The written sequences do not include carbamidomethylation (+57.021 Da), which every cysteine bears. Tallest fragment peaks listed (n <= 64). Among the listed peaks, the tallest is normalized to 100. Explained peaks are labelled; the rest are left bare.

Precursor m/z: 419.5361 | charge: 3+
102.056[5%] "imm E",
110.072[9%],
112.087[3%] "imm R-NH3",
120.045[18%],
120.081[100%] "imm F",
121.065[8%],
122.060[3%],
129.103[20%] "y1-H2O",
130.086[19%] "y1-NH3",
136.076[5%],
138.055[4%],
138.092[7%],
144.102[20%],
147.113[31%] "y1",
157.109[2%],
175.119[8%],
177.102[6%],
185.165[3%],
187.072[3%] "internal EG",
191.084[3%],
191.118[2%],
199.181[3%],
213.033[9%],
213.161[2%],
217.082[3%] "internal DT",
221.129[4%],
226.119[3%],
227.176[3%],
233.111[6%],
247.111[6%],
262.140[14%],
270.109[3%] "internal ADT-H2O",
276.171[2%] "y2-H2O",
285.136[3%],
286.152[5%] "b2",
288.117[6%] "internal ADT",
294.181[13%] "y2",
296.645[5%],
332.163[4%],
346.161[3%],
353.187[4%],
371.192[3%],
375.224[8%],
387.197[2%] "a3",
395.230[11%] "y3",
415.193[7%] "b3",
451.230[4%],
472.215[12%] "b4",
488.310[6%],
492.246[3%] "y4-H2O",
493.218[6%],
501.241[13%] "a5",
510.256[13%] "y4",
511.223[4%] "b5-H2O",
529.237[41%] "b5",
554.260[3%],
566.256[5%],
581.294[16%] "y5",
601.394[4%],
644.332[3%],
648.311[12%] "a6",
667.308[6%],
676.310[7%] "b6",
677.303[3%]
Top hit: REEGGFADTFK (99%)
Chemical formula: C55H81N15O19
Intensity explained: 62%
Protein match: Annexin (nex-3, Q27473)
Organism: Caenorhabditis elegans
Observed mass: 1255.586 Da
Residues whose order the peaks leave open: R1-E2

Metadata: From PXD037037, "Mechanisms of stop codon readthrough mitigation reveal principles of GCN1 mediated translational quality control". The study covers Caenorhabditis elegans and Homo sapiens. Proteins were subjected to digestion with trypsin. For these measurements the instrument was Q Exactive HF and fragmentation was done by HCD.